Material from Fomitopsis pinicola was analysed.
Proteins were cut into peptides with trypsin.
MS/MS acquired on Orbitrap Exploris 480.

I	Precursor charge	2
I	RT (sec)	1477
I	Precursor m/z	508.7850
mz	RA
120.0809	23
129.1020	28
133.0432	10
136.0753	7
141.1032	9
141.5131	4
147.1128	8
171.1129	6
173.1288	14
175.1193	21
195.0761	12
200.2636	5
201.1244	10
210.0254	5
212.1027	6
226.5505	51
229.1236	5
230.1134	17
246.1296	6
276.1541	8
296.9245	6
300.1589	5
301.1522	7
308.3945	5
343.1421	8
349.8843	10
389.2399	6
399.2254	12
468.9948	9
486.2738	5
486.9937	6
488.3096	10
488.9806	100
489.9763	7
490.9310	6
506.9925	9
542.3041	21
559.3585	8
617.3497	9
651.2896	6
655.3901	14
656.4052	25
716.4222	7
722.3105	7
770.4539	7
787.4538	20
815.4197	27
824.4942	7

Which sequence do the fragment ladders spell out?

The neutral mass is 1015.555 Da for the 2+ precursor at m/z 508.7850.

y series | from C-terminus | start H2O + H+ (19.018):
y1 147.1128: +128.0950 = K
y2 276.1541: +129.0413 = E
y3 389.2399: +113.0858 = L/I
y4 488.3096: +99.0697 = V
y5 617.3497: +129.0401 = E
y6 716.4222: +99.0725 = V
y7 787.4538: +71.0316 = A
Last y ion to whole peptide (MH+): 229.11 = possibly Q + T

b series from the N-terminal end, starting value H+ (1.007):
b2 230.1134: +229.1061 = possibly Q + T
b3 301.1522: +71.0388 = A

Together the steps give [gap 229.1061]AVEVLEK, with each open stretch written as its mass. Each L may be isoleucine.

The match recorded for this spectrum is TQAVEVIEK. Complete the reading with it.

229.1061: TQ, 229.106 by calculation
Peptide mass: 1015.555 Da (calculated).

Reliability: firm, 99%
Peak assignments: y1 +K at 147.11, y2 +E at 276.15, y3 +I at 389.24, y4 +V at 488.31, y5 +E at 617.35, y6 +V at 716.42, y7 +A at 787.45, b2 +TQ at 230.11, b3 +A at 301.15, y1-18 at 129.10, b2-18 at 212.10